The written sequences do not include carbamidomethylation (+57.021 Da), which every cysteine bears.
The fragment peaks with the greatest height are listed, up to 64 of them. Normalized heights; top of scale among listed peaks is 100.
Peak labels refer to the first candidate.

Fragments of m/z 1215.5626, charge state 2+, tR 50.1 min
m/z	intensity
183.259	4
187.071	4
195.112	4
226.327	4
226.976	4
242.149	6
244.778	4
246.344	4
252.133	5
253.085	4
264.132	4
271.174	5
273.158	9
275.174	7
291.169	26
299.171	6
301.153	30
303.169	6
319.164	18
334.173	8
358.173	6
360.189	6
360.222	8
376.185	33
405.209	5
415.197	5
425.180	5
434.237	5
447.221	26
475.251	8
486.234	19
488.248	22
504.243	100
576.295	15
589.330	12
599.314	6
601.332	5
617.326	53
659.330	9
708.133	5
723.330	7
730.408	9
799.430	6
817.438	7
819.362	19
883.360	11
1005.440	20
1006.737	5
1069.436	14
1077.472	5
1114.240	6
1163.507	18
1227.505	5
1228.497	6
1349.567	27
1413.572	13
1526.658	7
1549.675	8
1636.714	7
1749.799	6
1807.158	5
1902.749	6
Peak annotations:
m/z 360.222: y3 +NVK
m/z 475.251: y4 +D
m/z 576.295: y5 +T
m/z 723.330: y6 +M(+15.99)
m/z 883.360: y7 +C
m/z 1069.436: y8 +W
m/z 1227.505: y10 +SA
m/z 1413.572: y12 +GE
m/z 1526.658: y13 +I
m/z 319.164: b2 +(+42.01)-IY
m/z 376.185: b3 +G
m/z 447.221: b4 +A
m/z 504.243: b5 +G
m/z 617.326: b6 +L
m/z 730.408: b7 +L
m/z 817.438: b8 +S
m/z 659.330: y6-CH4SO
m/z 819.362: y7-CH4SO
m/z 1005.440: y8-CH4SO
m/z 1163.507: y10-CH4SO
m/z 1349.567: y12-CH4SO
m/z 1636.714: y15-CH4SO
m/z 1749.799: y16-CH4SO
m/z 301.153: b2-H2O
m/z 358.173: b3-H2O
m/z 486.234: b5-H2O
m/z 599.314: b6-H2O
m/z 799.430: b8-H2O
m/z 291.169: a2
m/z 589.330: a6
m/z 187.071: internal GE
m/z 242.149: internal AGL
m/z 299.171: internal GAGL
Candidate peptides:
1) (+42.01)-IYGAGLLSSIGESAWCM(+15.99)TDNVK, probable
Modified residues: acetylation on the N-terminus and oxidation on M17
Explained intensity: 77%
Backbone bonds with an ion: 16 of 21
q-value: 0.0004

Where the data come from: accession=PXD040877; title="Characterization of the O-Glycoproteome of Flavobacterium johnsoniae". Material from Flavobacterium johnsoniae UW101 was analysed. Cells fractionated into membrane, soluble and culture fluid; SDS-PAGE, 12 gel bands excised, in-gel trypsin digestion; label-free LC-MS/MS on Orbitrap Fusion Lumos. Sample details: strain: UW101; material: soluble fraction; extract: SDS-PAGE gel bands, trypsin digest. For digestion, trypsin was used. Instrument used: Orbitrap Fusion Lumos.